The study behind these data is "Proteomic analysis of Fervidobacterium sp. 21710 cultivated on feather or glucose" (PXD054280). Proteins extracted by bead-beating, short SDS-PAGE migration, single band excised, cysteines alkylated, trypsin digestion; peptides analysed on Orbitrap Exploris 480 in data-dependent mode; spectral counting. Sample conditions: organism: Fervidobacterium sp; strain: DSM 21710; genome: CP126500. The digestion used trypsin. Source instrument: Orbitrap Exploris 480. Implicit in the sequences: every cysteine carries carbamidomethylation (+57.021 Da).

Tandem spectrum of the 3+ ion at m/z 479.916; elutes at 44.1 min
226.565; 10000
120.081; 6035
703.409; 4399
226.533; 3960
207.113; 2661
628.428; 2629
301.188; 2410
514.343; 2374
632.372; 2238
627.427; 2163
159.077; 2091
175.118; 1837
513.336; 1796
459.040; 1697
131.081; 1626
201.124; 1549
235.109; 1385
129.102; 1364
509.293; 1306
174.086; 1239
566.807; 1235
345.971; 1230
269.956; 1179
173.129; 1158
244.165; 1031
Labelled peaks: 175.12 is y1 +R, 632.37 is y5, 703.41 is y6 +A, 509.29 is y9++ +NSL, 566.81 is y10++ +D, 159.08 is b2 +AS, 131.08 is a2, 120.08 is imm F
Likeliest peptide: ASFDNSLASLKER, probability 99%
Mods: none
Calculated monoisotopic mass: 1436.7260 Da
Bonds covered: 6 of 12
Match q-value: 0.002
From protein: Elongation factor G (JM64_07730, A0A172T4E6)
Location: 131-143
Measured neutral mass: 1436.726 Da
Order not fixed by the main ion series: A1-S2, N5-L7, S9-E12